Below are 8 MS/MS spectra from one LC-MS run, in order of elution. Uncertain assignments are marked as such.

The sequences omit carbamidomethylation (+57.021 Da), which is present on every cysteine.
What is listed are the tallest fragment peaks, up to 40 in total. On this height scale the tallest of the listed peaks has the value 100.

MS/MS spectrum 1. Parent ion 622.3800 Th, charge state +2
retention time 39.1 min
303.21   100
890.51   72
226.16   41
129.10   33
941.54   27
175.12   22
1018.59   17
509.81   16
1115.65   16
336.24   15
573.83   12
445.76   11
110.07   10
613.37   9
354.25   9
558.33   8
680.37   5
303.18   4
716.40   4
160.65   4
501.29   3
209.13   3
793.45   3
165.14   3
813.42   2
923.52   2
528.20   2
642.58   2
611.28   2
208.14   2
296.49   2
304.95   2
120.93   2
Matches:
1. KPKPIYVDKR - very strong
Mods: none
Precursor mass error: +0.5 ppm
Species: Homo sapiens
Marked peaks:
303.21   100 y2
890.51   72 y7
226.16   41 b2
129.10   33 unassigned
941.54   27 b8
175.12   22 y1
1018.59   17 y8
509.81   16 y8++
1115.65   16 y9
336.24   15 b3-H2O
573.83   12 unassigned
445.76   11 y7++
110.07   10 unassigned
613.37   9 prec-H2O++
354.25   9 b3
558.33   8 y9++
680.37   5 y5
303.18   4 unassigned
716.40   4 internal PIYVDK
160.65   4 unassigned
501.29   3 y8-NH3++
209.13   3 b2-NH3
793.45   3 y6
165.14   3 unassigned
813.42   2 unassigned
923.52   2 b8-H2O
528.20   2 unassigned
642.58   2 unassigned
611.28   2 unassigned
208.14   2 b2-H2O
296.49   2 unassigned
304.95   2 unassigned
120.93   2 unassigned

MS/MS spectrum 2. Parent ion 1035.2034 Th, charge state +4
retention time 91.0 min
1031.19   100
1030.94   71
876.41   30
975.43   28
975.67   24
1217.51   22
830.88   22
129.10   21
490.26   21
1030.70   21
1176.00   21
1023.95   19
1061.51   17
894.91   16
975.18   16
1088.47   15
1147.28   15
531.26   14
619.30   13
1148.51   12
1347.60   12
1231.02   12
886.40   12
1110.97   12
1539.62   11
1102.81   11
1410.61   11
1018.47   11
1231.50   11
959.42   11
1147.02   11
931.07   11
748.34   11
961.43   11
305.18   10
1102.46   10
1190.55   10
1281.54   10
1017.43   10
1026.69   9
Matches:
1. [-17.0265]-QEPTQEHKQEEGQKQEEQEEEQEEEGKQEEGQGTK - strong
Mods: cyclisation to pyroglutamate on the N-terminus
Precursor mass error: +1.0 ppm
Species: Homo sapiens
Marked peaks:
1031.19   100 prec-NH3++++ M+1
1030.94   71 prec-NH3++++
876.41   30 y8
975.43   28 y33++++ M+1
975.67   24 unassigned
1217.51   22 unassigned
830.88   22 b14++
129.10   21 y1-H2O
490.26   21 y5
1030.70   21 prec-H2O++++
1176.00   21 unassigned
1023.95   19 b17++
1061.51   17 y10
894.91   16 b15++
975.18   16 y33++++
1088.47   15 unassigned
1147.28   15 unassigned
531.26   14 y10++
619.30   13 y6
1148.51   12 unassigned
1347.60   12 b11
1231.02   12 y21-NH3++
886.40   12 b15-NH3++
1110.97   12 y19++
1539.62   11 unassigned
1102.81   11 unassigned
1410.61   11 unassigned
1018.47   11 unassigned
1231.50   11 unassigned
959.42   11 b16++
1147.02   11 unassigned
931.07   11 y24+++
748.34   11 y7
961.43   11 b8
305.18   10 y3
1102.46   10 y19-NH3++
1190.55   10 y11
1281.54   10 b21++
1017.43   10 unassigned
1026.69   9 unassigned

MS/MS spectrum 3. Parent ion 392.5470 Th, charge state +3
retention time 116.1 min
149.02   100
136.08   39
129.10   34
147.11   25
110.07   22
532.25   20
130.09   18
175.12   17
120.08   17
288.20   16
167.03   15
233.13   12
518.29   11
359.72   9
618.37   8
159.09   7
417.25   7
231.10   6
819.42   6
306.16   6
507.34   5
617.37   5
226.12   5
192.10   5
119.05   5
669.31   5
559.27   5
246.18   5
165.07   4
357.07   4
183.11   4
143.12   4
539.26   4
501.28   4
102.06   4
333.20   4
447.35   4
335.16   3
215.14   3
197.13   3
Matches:
1. LDKSDVTEIR - strong
Mods: none
Precursor mass error: -0.2 ppm
Species: Homo sapiens
Marked peaks:
149.02   100 unassigned
136.08   39 unassigned
129.10   34 unassigned
147.11   25 unassigned
110.07   22 unassigned
532.25   20 unassigned
130.09   18 unassigned
175.12   17 y1
120.08   17 unassigned
288.20   16 y2
167.03   15 unassigned
233.13   12 unassigned
518.29   11 y4
359.72   9 unassigned
618.37   8 unassigned
159.09   7 unassigned
417.25   7 y3
231.10   6 unassigned
819.42   6 y7
306.16   6 unassigned
507.34   5 unassigned
617.37   5 y5
226.12   5 unassigned
192.10   5 unassigned
119.05   5 unassigned
669.31   5 unassigned
559.27   5 b5
246.18   5 unassigned
165.07   4 unassigned
357.07   4 unassigned
183.11   4 unassigned
143.12   4 unassigned
539.26   4 unassigned
501.28   4 unassigned
102.06   4 imm E
333.20   4 unassigned
447.35   4 unassigned
335.16   3 unassigned
215.14   3 unassigned
197.13   3 unassigned

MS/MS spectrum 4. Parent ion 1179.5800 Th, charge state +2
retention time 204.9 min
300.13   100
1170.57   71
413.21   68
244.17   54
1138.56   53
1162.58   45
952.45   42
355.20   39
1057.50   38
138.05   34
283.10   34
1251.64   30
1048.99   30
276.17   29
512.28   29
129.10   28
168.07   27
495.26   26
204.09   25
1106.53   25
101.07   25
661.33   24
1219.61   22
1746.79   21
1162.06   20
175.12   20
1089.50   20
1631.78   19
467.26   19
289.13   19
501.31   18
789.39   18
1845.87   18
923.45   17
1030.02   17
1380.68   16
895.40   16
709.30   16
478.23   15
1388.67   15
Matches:
1. NGQLVVDNHEISVYQCKEPK picked at isotope +1 - strong
Mods: only the fixed ones
Species: Homo sapiens
Marked peaks:
300.13   100 b3
1170.57   71 prec-NH3++
413.21   68 b4
244.17   54 y2
1138.56   53 y9
1162.58   45 unassigned
952.45   42 y7
355.20   39 y3-H2O
1057.50   38 b18++
138.05   34 unassigned
283.10   34 b3-NH3
1251.64   30 y10
1048.99   30 b18-NH3++
276.17   29 unassigned
512.28   29 b5
129.10   28 y1-H2O
168.07   27 unassigned
495.26   26 b5-NH3
204.09   25 unassigned
1106.53   25 b10
101.07   25 imm Q
661.33   24 y5
1219.61   22 b11
1746.79   21 y14
1162.06   20 unassigned
175.12   20 unassigned
1089.50   20 b10-NH3
1631.78   19 y13
467.26   19 unassigned
289.13   19 internal CK
501.31   18 y4
789.39   18 y6
1845.87   18 y15
923.45   17 y15++
1030.02   17 unassigned
1380.68   16 y11
895.40   16 unassigned
709.30   16 unassigned
478.23   15 internal SVYQ
1388.67   15 b13-NH3

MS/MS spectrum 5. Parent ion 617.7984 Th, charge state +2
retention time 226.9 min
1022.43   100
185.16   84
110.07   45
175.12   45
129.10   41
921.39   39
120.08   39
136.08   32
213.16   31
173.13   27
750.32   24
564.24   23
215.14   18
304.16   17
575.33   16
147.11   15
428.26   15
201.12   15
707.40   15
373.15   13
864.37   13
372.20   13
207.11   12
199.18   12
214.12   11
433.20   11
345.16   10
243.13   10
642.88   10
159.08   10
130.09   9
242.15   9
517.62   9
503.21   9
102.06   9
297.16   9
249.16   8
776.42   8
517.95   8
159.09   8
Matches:
1. VLTGNWMEER - very strong
Mods: none
Precursor mass error: +0.8 ppm
Species: Homo sapiens
Marked peaks:
1022.43   100 y8
185.16   84 a2
110.07   45 unassigned
175.12   45 y1
129.10   41 unassigned
921.39   39 y7
120.08   39 unassigned
136.08   32 unassigned
213.16   31 b2
173.13   27 unassigned
750.32   24 y5
564.24   23 y4
215.14   18 internal LT
304.16   17 y2
575.33   16 unassigned
147.11   15 unassigned
428.26   15 unassigned
201.12   15 unassigned
707.40   15 unassigned
373.15   13 unassigned
864.37   13 y6
372.20   13 unassigned
207.11   12 unassigned
199.18   12 unassigned
214.12   11 unassigned
433.20   11 y3
345.16   10 unassigned
243.13   10 unassigned
642.88   10 unassigned
159.08   10 internal TG
130.09   9 unassigned
242.15   9 unassigned
517.62   9 unassigned
503.21   9 y8-NH3++
102.06   9 imm E
297.16   9 unassigned
249.16   8 unassigned
776.42   8 unassigned
517.95   8 unassigned
159.09   8 imm W

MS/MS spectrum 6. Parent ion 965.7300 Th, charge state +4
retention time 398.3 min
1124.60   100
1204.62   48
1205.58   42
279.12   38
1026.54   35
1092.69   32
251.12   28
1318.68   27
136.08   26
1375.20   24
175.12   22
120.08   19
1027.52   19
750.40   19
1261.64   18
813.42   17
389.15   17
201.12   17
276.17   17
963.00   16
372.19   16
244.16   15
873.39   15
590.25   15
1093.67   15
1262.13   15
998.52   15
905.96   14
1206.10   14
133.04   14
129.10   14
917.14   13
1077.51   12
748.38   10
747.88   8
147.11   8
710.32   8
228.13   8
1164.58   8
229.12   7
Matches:
1. MFMSELSGNIIDICPVGALTSKPYAFTARPWETR picked at isotope +1 - moderate
2. MFMSELSGN[+0.9840]IIDICPVGALTSKPYAFTARPWETR - very weak
The 1 Da shift has two readings: isotope or deamidation.
Species: Homo sapiens
Marked peaks, assuming the first:
1124.60   100 y20++
1204.62   48 y21++
1205.58   42 b11-H2O
279.12   38 b2
1026.54   35 y18++
1092.69   32 unassigned
251.12   28 a2
1318.68   27 y23++
136.08   26 imm Y
1375.20   24 y24++
175.12   22 y1
120.08   19 imm F
1027.52   19 unassigned
750.40   19 unassigned
1261.64   18 unassigned
813.42   17 unassigned
389.15   17 internal DIC
201.12   17 internal LS
276.17   17 y2
963.00   16 unassigned
372.19   16 internal LSGN
244.16   15 unassigned
873.39   15 unassigned
590.25   15 unassigned
1093.67   15 unassigned
1262.13   15 unassigned
998.52   15 y8-H2O
905.96   14 y15++
1206.10   14 unassigned
133.04   14 imm C(cam)
129.10   14 unassigned
917.14   13 y24+++
1077.51   12 unassigned
748.38   10 y12++ M+1
747.88   8 y12++
147.11   8 unassigned
710.32   8 unassigned
228.13   8 internal NI
1164.58   8 unassigned
229.12   7 internal ID

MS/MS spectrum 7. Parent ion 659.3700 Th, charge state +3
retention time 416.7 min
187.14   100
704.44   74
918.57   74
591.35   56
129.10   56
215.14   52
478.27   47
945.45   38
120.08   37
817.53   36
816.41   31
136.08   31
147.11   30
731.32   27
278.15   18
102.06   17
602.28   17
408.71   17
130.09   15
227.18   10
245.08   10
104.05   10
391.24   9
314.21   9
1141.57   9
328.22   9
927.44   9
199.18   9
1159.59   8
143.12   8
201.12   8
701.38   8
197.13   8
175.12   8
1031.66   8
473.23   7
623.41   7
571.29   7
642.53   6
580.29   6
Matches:
1. TLKTEQDEITLLLSLMK - very strong
Mods: none
Precursor mass error: -1.5 ppm
Species: Homo sapiens
Marked peaks:
187.14   100 a2
704.44   74 y6
918.57   74 y8
591.35   56 y5
129.10   56 y1-H2O
215.14   52 b2
478.27   47 y4
945.45   38 b8
120.08   37 unassigned
817.53   36 y7
816.41   31 b7
136.08   31 unassigned
147.11   30 y1
731.32   27 unassigned
278.15   18 y2
102.06   17 imm E
602.28   17 unassigned
408.71   17 b7++
130.09   15 y1-NH3
227.18   10 internal LL
245.08   10 internal DE
104.05   10 imm M
391.24   9 y3
314.21   9 internal LLS
1141.57   9 b10-H2O
328.22   9 internal ITL
927.44   9 b8-H2O
199.18   9 internal LL-CO
1159.59   8 b10
143.12   8 unassigned
201.12   8 internal LS
701.38   8 b6
197.13   8 b2-H2O
175.12   8 unassigned
1031.66   8 y9
473.23   7 b8++
623.41   7 unassigned
571.29   7 b10-H2O++
642.53   6 unassigned
580.29   6 b10++

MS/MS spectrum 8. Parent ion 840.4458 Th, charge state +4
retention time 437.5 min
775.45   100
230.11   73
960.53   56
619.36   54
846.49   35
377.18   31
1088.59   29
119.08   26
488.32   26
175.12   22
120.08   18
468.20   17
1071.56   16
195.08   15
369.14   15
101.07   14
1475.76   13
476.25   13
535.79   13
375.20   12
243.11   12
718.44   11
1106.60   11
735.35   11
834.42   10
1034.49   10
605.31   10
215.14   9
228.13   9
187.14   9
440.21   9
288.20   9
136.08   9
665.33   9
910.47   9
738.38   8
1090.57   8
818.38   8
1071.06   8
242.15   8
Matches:
1. TQFVQMVAELATRPQNIETLQNAGVMSLLR - very strong
Mods: none
Precursor mass error: +0.1 ppm
Species: Homo sapiens
Marked peaks:
775.45   100 y7
230.11   73 b2
960.53   56 y9
619.36   54 y5
846.49   35 y8
377.18   31 b3
1088.59   29 y10
119.08   26 unassigned
488.32   26 y4
175.12   22 y1
120.08   18 imm F
468.20   17 unassigned
1071.56   16 y10-NH3
195.08   15 unassigned
369.14   15 unassigned
101.07   14 imm Q
1475.76   13 b13
476.25   13 b4
535.79   13 y10-H2O++
375.20   12 internal QFV
243.11   12 internal QN
718.44   11 unassigned
1106.60   11 y20++
735.35   11 b6
834.42   10 b7
1034.49   10 b9
605.31   10 unassigned
215.14   9 internal TL
228.13   9 internal VQ
187.14   9 internal TL-CO
440.21   9 unassigned
288.20   9 y2
136.08   9 unassigned
665.33   9 unassigned
910.47   9 unassigned
738.38   8 b13++
1090.57   8 unassigned
818.38   8 unassigned
1071.06   8 y19++
242.15   8 internal LQ

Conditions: Origin (species): Homo sapiens. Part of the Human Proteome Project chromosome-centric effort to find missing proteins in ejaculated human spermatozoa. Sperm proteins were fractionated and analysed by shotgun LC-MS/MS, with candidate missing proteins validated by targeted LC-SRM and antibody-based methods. Conditions of this sample: material: ejaculated spermatozoa. The peptides result from digestion with trypsin. Fragmentation: HCD.